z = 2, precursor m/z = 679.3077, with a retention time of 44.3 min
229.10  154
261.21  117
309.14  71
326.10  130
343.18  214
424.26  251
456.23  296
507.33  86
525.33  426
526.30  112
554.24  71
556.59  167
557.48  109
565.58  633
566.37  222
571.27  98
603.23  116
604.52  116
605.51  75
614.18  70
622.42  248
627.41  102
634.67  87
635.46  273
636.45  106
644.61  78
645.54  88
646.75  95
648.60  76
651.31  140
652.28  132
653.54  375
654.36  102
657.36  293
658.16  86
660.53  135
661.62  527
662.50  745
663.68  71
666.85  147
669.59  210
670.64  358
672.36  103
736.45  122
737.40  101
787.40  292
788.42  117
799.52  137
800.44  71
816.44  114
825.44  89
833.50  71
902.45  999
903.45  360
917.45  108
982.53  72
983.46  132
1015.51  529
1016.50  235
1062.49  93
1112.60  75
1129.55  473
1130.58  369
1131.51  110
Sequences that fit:
* NNNLDDFTYNK | 99%
Elemental formula: C58H84N16O22 | Theoretical neutral mass: 1356.5946 Da | Error: +4.6 ppm | Share of listed intensity explained: 55% | Backbone bonds with an ion: 9 of 10 | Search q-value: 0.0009
Peak labels: 261.21 = y2 | 424.26 = y3 | 525.33 = y4 | 672.36 = y5 | 787.40 = y6 | 902.45 = y7 | 1015.51 = y8 | 1129.55 = y9 | 565.58 = y9^2 | 622.42 = y10^2 | 229.10 = b2 | 343.18 = b3 | 456.23 = b4 | 571.27 = b5 | 833.50 = b7 | 507.33 = y4-H2O | 1112.60 = y9-NH3 | 326.10 = b3-NH3 | 554.24 = b5-NH3 | 816.44 = b7-NH3 | 917.45 = b8-NH3 | 670.64 = p-H2O^2 | 526.30 = y4 M+1 | 788.42 = y6 M+1 | 903.45 = y7 M+1 | 1016.50 = y8 M+1 | 1130.58 = y9 M+1

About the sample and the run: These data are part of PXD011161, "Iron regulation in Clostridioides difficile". The biological material was derived from Clostridioides difficile 050-P50-2011. The study examines how Clostridioides difficile adapts to iron limitation and what role the ferric uptake regulator Fur plays, using transcriptomics, proteomics and metabolomics. Wild type and a fur mutant were grown in minimal medium with low (0.2 µM) or high (15 µM) iron and harvested in exponential phase. Experimental condition: material: cells (cytoplasmic proteome); genotype: wild type; treatment: high iron; dose: 15 µM iron; time: exponential growth phase; medium: Clostridium difficile minimal medium (CDMM). The proteins had been digested by trypsin. Setup: LTQ Orbitrap Elite, CID. Expect fragment mass errors of up to 0.5 m/z.